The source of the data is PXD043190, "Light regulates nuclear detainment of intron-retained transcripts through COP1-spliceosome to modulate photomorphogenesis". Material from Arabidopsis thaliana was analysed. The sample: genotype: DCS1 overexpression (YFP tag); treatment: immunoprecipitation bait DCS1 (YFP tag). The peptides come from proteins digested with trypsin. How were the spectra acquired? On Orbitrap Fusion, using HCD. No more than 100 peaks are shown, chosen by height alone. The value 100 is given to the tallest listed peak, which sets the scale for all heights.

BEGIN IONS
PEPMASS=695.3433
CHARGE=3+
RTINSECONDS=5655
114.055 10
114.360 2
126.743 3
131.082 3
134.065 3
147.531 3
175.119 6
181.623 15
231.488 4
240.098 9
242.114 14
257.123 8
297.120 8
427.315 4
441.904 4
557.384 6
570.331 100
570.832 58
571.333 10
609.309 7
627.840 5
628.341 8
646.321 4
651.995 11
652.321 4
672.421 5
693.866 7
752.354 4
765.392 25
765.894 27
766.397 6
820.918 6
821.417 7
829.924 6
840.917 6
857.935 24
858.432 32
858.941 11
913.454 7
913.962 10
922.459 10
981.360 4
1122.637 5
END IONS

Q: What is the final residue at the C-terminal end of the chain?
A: It is arginine (R).

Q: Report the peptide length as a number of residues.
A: Number of residues: 19.

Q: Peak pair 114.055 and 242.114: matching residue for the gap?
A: A residue mass of 128.059, that of glutamine (Q), matches the observed gap of 128.059.

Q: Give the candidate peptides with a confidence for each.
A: {"[+42.0106]-AQQGQGSMDPAALDDIIRR": 0.99}

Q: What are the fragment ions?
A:
114.055  b1
175.119  y1
242.114  b2
257.123  int QQ
557.384  y4
570.331  y10++
570.832  y10++ iso1
571.333  y10++ iso2
627.840  y11++
628.341  y11++ iso1
672.421  y5
765.392  y14++
765.894  y14++ iso1
766.397  y14++ iso2
820.918  y15-NH3++
821.417  y15-NH3++ iso1
857.935  y16++
858.432  y16++ iso1
858.941  y16++ iso2
913.454  y17-NH3++
913.962  y17-NH3++ iso1
1122.637  y10-NH3

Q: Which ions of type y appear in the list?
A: y1, y4, y5, y10, y11, y14 and y16.